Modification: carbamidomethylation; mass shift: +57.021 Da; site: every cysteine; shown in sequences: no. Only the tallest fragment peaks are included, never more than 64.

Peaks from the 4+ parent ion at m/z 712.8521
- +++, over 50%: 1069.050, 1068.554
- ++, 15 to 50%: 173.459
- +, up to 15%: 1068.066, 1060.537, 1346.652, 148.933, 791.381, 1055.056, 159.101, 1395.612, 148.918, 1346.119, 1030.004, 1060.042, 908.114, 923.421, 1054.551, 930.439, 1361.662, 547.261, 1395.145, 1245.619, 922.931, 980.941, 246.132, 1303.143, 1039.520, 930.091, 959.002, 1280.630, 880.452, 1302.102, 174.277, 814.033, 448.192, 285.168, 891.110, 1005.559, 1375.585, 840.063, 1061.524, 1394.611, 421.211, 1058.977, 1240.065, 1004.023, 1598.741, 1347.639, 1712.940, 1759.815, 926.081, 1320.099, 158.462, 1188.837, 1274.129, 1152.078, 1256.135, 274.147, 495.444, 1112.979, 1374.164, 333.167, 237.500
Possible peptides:
  (pyro)-QRQPPLLGDHPAEYGEGRGFPSVDSR (strong)
Mods: cyclisation to pyroglutamate on the N-terminus
Molecular formula: C124H186N38O40
Matched intensity: 12%
Backbone bonds with an ion: 7 of 25
From protein: Heterogeneous nuclear ribonucleoprotein L (Hnrnpl, G5E924)
Position in protein: 293-318
Species: Mus musculus
Stretches of unproven order: Q1-R2, Q3-D9, H10-E16, G17-G19, F20-P21, S22-D24
Peak labels: 159.101 = z1 +R; 246.132 = z2 +S; 547.261 = z5 +SVD; 791.381 = z7 +FP; 1061.524 = z10 +GRG; 922.931 = z17^2; 285.168 = c2 +(pyro)-QR; 1005.559 = c9; 1030.004 = c19^2; 1152.078 = c21^2 +FP

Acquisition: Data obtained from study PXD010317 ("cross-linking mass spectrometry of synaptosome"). The sample was prepared from Mus musculus. Conditions of this sample: run type: fraction series; strain: C57BL/6; material: cerebellum; extract: synaptosome fraction; treatment: DSSO cross-linking; fraction: SCX fraction 18. Digestion of the proteins employed trypsin. For these measurements the instrument was LTQ Orbitrap Elite and fragmentation was done by ETD.